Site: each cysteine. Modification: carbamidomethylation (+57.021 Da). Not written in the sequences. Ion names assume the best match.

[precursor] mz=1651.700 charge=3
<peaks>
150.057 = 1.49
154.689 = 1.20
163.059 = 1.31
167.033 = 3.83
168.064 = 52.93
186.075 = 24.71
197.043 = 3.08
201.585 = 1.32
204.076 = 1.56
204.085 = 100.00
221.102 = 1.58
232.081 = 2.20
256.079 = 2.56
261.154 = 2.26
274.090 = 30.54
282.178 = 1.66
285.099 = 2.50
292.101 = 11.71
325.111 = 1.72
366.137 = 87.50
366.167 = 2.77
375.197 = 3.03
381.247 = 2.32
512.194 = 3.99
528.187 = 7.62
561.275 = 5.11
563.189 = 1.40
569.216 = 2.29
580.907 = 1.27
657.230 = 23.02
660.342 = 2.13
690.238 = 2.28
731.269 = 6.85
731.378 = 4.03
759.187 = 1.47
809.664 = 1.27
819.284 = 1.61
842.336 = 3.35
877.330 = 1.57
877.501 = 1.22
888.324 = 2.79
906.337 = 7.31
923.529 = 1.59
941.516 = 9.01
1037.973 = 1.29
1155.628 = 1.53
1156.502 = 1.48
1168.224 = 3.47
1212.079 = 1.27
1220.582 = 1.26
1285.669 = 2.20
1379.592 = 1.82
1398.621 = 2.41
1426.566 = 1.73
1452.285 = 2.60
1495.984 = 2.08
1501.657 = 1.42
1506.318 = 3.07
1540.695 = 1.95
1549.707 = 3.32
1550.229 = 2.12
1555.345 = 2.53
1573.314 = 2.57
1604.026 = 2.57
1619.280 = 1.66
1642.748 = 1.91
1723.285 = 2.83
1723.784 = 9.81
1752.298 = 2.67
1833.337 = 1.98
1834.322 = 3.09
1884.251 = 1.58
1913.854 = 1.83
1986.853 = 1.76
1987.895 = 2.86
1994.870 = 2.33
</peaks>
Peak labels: 261.154 y3 +GGK | 375.197 y4 +N | 561.275 y5 +W | 660.342 y6 +V | 731.378 y7 +A | 941.516 y9 +PI | 1285.669 y12 +MNV | 285.099 b2 +M[+15.9949]H | 563.189 b4 +YD | 906.337 b7 +QSQ | 1426.566 b11 | 221.102 b2-CH4SO | 842.336 b7-CH4SO | 888.324 b7-H2O | 168.064 HexNAc-2H2O | 186.075 HexNAc-H2O | 204.085 HexNAc | 274.090 NeuAc-H2O | 292.101 NeuAc | 366.137 HexHexNAc | 512.194 HexHexNAcFuc | 528.187 Hex2HexNAc | 657.230 HexHexNAcNeuAc | 1723.285 Y1+Fuc²⁺ | 1913.854 Y4²⁺ | 1994.870 Y5²⁺ | 282.178 internal PIA | 381.247 internal VPIA | 1723.784 Y1+Fuc²⁺ iso1
Candidate: M[+15.9949]HYDQSQPPYYN[+1856.6556]VTAMNVPIAVWNGGK (90%)
Explained intensity: 80%
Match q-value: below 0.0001
Residues the ladder does not order: M1-H2, Y3-D4, Q5-Q7, P8-Y11, N12-A15, M16-V18, P19-I20, G25-K27

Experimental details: Enzyme: trypsin. Tandem mass spectra were obtained by HCD.